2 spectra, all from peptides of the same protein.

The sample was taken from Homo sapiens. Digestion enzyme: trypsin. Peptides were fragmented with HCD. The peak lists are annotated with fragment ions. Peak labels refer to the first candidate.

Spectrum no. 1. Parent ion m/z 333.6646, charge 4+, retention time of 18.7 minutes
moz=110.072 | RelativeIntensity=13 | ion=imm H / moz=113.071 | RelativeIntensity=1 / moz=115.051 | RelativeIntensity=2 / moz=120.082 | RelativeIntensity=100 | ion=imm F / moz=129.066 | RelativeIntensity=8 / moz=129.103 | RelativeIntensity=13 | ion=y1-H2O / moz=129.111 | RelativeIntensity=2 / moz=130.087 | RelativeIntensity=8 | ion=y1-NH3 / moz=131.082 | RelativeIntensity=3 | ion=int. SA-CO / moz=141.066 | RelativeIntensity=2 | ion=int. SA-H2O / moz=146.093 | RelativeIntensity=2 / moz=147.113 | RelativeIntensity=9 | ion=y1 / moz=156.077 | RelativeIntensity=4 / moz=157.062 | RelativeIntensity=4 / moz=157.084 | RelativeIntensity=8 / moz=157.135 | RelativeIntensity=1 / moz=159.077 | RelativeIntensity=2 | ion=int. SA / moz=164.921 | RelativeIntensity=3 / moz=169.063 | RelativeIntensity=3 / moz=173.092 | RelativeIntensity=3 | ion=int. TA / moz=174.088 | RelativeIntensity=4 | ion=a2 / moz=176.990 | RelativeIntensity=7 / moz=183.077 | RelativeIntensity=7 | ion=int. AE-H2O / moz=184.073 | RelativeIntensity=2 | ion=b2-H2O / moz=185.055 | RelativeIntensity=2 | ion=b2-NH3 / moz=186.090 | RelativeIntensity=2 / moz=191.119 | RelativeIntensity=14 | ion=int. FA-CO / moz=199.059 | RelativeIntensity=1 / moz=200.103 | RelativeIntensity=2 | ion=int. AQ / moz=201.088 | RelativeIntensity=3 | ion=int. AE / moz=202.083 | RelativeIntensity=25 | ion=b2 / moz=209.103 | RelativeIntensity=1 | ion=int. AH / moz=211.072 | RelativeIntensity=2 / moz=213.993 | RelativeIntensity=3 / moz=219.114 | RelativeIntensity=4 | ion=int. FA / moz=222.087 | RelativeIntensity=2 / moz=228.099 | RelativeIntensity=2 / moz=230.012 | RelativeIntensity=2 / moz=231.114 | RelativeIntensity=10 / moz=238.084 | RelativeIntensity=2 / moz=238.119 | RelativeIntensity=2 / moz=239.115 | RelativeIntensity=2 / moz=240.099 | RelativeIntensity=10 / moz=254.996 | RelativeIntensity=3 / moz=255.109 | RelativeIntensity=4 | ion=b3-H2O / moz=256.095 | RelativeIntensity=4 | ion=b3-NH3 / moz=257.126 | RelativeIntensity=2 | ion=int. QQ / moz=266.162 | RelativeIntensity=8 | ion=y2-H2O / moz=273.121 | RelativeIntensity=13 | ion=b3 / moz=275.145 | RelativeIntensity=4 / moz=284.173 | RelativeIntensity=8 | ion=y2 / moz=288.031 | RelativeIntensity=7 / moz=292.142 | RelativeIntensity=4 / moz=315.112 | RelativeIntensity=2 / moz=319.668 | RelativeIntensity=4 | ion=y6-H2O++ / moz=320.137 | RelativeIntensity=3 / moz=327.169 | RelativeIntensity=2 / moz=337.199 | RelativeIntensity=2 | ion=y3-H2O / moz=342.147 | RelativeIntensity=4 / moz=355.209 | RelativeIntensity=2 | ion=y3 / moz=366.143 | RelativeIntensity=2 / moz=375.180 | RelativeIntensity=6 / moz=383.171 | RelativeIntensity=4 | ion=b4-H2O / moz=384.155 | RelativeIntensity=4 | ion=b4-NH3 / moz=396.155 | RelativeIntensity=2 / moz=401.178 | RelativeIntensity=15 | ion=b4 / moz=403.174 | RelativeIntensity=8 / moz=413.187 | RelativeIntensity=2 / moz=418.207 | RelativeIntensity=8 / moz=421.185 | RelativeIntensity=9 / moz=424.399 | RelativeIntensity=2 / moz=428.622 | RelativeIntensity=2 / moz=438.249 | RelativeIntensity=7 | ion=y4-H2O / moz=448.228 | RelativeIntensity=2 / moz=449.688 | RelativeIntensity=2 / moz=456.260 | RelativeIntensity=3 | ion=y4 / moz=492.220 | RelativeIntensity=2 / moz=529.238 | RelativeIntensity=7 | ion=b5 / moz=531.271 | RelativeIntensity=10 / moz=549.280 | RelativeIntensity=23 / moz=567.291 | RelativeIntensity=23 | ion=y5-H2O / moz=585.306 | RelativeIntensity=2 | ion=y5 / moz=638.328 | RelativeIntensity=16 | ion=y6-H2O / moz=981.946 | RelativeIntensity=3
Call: NSAQQFAETAHK 99%

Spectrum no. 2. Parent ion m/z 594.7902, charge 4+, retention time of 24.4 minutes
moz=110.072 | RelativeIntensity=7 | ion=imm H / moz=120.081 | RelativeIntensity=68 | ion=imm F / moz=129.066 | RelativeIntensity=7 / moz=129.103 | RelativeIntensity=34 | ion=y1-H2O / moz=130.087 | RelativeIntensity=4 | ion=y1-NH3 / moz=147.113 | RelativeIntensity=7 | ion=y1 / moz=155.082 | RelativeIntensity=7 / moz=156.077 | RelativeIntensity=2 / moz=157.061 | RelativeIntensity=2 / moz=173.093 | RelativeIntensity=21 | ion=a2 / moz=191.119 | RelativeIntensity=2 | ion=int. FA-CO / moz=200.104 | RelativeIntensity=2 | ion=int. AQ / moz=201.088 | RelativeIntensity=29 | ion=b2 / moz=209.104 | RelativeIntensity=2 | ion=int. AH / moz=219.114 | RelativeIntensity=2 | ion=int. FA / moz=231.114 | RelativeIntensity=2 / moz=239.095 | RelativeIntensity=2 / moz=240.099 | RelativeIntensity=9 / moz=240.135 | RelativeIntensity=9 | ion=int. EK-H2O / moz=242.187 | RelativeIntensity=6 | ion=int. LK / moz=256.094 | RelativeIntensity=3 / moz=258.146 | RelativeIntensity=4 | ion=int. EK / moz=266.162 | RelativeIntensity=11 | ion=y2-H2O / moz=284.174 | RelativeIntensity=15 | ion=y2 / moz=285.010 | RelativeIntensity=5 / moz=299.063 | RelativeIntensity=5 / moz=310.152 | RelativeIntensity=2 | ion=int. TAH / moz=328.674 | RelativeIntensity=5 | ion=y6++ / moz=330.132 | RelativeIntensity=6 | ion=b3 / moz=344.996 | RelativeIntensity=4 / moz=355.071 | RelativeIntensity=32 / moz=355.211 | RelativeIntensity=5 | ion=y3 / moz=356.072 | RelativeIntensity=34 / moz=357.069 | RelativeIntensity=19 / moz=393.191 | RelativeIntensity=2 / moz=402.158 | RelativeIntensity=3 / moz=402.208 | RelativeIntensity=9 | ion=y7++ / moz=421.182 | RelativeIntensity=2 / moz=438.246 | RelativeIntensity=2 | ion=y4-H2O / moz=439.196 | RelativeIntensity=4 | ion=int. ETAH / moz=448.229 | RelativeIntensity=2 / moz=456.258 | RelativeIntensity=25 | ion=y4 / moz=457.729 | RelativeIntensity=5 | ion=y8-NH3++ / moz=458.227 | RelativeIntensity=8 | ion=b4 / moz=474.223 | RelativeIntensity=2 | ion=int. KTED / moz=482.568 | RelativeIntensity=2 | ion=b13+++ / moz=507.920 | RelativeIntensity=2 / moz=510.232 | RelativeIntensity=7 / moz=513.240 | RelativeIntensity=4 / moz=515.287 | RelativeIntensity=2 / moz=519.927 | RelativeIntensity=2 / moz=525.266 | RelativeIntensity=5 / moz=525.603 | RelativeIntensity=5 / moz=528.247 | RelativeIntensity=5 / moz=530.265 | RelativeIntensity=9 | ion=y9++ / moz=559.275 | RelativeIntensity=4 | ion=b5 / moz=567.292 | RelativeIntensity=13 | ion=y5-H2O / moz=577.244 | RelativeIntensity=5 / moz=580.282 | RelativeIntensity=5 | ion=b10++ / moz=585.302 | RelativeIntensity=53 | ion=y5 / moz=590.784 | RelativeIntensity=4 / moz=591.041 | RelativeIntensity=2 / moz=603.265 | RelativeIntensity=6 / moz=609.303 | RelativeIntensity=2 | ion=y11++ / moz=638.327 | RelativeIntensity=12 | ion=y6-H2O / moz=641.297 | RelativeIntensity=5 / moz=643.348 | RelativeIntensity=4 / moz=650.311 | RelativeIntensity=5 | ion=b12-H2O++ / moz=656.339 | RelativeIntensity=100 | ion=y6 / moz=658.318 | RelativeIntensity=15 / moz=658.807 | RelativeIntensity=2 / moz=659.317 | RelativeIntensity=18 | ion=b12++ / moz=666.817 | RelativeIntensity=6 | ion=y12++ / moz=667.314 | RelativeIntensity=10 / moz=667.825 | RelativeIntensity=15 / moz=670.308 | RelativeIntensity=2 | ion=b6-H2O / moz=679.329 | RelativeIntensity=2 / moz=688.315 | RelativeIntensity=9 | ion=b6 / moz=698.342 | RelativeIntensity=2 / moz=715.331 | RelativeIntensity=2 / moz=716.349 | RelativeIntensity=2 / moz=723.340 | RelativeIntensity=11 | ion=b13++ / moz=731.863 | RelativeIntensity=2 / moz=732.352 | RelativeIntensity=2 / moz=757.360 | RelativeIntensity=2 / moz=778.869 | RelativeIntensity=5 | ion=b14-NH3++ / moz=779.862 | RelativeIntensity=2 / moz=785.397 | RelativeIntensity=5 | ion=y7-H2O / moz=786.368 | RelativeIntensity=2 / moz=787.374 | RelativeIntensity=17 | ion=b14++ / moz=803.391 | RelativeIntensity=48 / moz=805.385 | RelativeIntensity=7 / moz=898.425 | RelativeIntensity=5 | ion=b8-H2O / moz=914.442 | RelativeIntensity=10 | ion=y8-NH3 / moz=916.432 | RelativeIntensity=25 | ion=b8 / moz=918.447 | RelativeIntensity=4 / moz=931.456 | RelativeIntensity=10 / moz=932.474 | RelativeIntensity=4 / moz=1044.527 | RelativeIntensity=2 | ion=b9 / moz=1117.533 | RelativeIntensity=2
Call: AEEKTEDLKN(deam)SAQQFAETAHK 99%

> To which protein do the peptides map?
Syntaxin-binding protein 6 (STXBP6, Q8NFX7).

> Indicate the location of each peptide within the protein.
AEEKTEDLKNSAQQFAETAHK (183-203), NSAQQFAETAHK (192-203).

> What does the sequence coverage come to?
Residues covered: 21; residues in the protein: 210; coverage: 10%.